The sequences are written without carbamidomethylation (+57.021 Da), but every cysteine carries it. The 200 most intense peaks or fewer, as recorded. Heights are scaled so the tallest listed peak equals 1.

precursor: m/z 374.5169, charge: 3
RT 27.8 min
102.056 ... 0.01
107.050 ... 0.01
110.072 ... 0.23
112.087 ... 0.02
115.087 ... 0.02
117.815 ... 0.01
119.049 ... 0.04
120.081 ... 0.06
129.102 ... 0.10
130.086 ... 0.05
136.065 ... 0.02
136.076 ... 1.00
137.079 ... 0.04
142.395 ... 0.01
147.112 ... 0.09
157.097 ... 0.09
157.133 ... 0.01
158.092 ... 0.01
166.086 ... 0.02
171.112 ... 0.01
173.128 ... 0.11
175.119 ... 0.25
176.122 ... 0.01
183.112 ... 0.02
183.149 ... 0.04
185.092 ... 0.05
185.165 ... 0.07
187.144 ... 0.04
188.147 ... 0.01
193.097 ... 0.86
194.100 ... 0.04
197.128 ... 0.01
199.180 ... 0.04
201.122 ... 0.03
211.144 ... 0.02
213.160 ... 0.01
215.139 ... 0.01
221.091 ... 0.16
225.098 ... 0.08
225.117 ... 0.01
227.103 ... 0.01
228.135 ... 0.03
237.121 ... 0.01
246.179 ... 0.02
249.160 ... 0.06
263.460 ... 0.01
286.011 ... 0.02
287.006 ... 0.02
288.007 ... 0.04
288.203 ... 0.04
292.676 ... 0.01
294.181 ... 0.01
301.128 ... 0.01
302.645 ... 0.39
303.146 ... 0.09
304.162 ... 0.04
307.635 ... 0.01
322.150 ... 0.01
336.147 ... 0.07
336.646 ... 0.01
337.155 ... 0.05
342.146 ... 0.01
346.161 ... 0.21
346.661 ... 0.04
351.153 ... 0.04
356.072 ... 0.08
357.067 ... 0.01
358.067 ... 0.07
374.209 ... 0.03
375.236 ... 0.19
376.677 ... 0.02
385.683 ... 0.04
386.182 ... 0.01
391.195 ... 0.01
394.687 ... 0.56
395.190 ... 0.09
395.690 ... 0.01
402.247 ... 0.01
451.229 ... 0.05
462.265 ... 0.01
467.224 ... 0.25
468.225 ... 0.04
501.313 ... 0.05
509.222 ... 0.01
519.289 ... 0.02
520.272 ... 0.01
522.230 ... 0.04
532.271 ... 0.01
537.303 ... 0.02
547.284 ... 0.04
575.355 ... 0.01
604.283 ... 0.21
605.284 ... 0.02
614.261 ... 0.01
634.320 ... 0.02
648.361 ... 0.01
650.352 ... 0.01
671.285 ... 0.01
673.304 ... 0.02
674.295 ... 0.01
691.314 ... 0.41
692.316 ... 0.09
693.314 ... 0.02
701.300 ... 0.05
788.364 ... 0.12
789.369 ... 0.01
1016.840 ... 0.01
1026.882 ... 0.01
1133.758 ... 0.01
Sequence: GYLPSHYER (prob. 99%)
Formula: C51H72N14O15 | Calculated mass: 1120.5302 Da | Share of listed intensity explained: 74% | Bond coverage: 7 of 8 | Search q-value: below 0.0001 | Precursor neutral mass: 1120.529 Da | Order not shown by the fragments: G1-Y2
Assigned peaks:
mz,ion
175.119,y1
304.162,y2
467.224,y3
604.283,y4
302.645,y4++
691.314,y5
346.161,y5++
788.364,y6
394.687,y6++
263.460,y6+++
451.229,y7++
221.091,b2
158.092,y1-NH3
673.304,y5-H2O
337.155,y5-H2O++
385.683,y6-H2O++
193.097,a2
157.097,int PS-CO
183.149,int LP-CO
185.092,int PS
211.144,int LP
225.098,int SH
301.128,int HY
322.150,int PSH
374.209,int YLP
102.056,immonium E
110.072,immonium H
112.087,immonium R-NH3
136.076,immonium Y
137.079,immonium Y iso1
176.122,y1 iso1
194.100,a2 iso1
303.146,y4++ iso1
346.661,y5++ iso1
386.182,y6-H2O++ iso1
395.190,y6++ iso1
395.690,y6++ iso2
468.225,y3 iso1
605.284,y4 iso1
692.316,y5 iso1
693.314,y5 iso2
789.369,y6 iso1

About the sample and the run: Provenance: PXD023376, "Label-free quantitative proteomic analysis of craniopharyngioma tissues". The biological source of the sample is Homo sapiens. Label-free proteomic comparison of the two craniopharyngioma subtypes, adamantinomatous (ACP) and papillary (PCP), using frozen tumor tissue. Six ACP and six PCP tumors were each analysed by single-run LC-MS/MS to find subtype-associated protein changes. The sample: material: tumor tissue; clinical group: adamantinomatous craniopharyngioma. The protein sample was treated with trypsin for digestion. Note that the data were acquired on Q Exactive Plus with HCD fragmentation.